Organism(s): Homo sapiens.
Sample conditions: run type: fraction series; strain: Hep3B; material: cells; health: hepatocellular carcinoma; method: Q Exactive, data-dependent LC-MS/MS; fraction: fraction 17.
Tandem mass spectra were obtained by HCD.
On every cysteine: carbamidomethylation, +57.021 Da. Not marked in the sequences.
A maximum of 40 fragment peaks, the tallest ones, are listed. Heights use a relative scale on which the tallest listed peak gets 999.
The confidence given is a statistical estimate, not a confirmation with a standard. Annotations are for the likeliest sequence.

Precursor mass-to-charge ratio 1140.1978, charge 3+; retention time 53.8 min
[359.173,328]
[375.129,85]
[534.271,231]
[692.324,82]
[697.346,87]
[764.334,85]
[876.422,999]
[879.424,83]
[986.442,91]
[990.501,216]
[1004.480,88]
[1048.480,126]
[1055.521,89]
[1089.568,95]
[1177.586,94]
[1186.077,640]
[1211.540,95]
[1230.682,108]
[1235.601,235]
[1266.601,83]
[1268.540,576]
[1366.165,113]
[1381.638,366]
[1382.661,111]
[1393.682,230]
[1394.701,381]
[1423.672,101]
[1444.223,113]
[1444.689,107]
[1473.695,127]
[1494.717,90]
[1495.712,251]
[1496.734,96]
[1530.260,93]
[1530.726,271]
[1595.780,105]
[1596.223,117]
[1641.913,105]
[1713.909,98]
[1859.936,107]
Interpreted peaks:
ion	m/z
y4	534.271
y6	692.324
y8	876.422
y10	1048.480
y11	1211.540
y12	1268.540
y13	1381.638
y14	1494.717
y22++	1235.601
y27++	1530.726
y28++	1596.223
b3	359.173
b20++	1186.077
int PDWLHD	764.334
Best candidate: NLMN[Deamidated]TDCVVPDWLHDIILGYGDPSSAHYSK
Certainty: very likely, 85%
Formula: C151H224N38O49S2 | Monoisotopic mass: 3417.5646 Da | Mass error: +2.0 ppm | Source protein: RNA helicase aquarius (AQR, O60306) | Species: Homo sapiens